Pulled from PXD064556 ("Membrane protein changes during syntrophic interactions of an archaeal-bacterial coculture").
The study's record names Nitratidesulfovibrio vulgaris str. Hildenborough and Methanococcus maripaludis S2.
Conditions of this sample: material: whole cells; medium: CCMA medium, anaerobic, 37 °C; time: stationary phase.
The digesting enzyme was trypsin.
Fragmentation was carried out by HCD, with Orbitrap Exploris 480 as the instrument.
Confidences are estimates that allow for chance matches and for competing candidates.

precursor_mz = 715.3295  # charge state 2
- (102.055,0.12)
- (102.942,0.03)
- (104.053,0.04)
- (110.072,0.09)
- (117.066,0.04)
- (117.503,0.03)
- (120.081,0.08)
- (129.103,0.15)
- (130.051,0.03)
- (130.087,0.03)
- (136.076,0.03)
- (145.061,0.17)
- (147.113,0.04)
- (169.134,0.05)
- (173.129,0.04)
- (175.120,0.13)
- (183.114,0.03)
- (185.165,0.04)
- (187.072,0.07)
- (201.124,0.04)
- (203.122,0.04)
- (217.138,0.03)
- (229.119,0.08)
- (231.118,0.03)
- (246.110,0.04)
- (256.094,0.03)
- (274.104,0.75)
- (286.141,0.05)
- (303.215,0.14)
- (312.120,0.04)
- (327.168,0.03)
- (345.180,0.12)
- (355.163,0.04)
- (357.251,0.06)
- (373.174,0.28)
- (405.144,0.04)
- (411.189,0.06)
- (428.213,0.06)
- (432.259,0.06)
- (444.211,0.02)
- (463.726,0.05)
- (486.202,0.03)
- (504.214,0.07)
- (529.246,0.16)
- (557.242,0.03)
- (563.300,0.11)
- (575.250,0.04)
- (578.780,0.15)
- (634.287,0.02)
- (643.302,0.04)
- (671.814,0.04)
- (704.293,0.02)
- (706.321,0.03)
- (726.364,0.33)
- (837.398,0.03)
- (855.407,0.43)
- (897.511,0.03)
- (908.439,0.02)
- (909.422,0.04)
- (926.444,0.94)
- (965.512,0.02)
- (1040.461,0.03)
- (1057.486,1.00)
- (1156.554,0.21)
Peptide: SGEVMAEYMEKR, probability 0.99
Formula: C59H96N16O21S2
Precursor mass error: +4.7 ppm
Bond coverage: 11 of 11
From protein: Aldehyde:ferredoxin oxidoreductase, tungsten-containing (aor, Q72CV4)
Neutral mass: 1428.644 Da
Cleavage: one end was not made by the enzyme
Ion assignments: {"y1": 175.12, "y2": 303.22, "y3": 432.26, "y4": 563.30, "y5": 726.36, "y6": 855.41, "y7": 926.44, "y7++": 463.73, "y8": 1057.49, "y8++": 529.25, "y9": 1156.55, "y9++": 578.78, "y10++": 643.30, "y11++": 671.81, "b2": 145.06, "b3": 274.10, "b4": 373.17, "b5": 504.21, "b6": 575.25, "b7": 704.29, "y6-H2O": 837.40, "y7-H2O": 908.44, "y7-NH3": 909.42, "y8-NH3": 1040.46, "b3-H2O": 256.09, "b4-H2O": 355.16, "b5-H2O": 486.20, "b6-H2O": 557.24, "a2": 117.07, "a3": 246.11, "a4": 345.18, "precursor-H2O++": 706.32, "internal-GE": 187.07, "internal-EV-CO": 201.12, "internal-VM-CO": 203.12, "internal-EV": 229.12, "internal-VM": 231.12, "internal-GEV": 286.14, "E immonium": 102.06, "M immonium": 104.05, "Y immonium": 136.08}